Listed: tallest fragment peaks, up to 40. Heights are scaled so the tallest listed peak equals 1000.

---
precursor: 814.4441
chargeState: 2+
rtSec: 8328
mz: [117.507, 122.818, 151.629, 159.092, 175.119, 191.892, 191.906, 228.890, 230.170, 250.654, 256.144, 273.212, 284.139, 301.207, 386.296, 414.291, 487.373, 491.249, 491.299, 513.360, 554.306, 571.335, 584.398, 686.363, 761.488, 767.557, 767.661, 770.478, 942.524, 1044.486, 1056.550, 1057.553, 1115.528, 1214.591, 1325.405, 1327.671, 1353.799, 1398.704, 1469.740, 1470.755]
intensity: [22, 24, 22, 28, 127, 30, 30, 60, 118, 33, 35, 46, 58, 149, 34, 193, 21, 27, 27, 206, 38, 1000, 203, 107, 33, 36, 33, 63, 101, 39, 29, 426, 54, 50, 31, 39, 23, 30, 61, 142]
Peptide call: [+229.1629]-AIVAWGDDPWLR
Reliability: confident
Formula: C74[13C]4H115N18[15N]O19; Calculated mass: 1626.8721 Da; Error: +0.9 ppm; Backbone bonds with an ion: 8 of 11; Protein: UDP-N-acetylmuramate--L-alanine ligase (murC, A0AAX0K1A8)
Assignments: W immonium 159.092, y1 175.119, intact tag 230.170, internal PW-CO 256.144, a1 273.212, internal PW 284.139, b1 301.207, a2 386.296, b2 414.291, b3 513.360, y4-NH3 554.306, y4 571.335, b4 584.398, y5 686.363, b5 770.478, b7 942.524, y8 1044.486, b8 1057.553, y9 1115.528, y10 1214.591, y11 1327.671

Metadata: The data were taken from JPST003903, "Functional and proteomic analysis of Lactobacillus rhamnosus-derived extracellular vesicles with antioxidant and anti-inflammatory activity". The sample was obtained from Lacticaseibacillus rhamnosus. The sample was digested using trypsin. The technique used to fragment the peptides was HCD.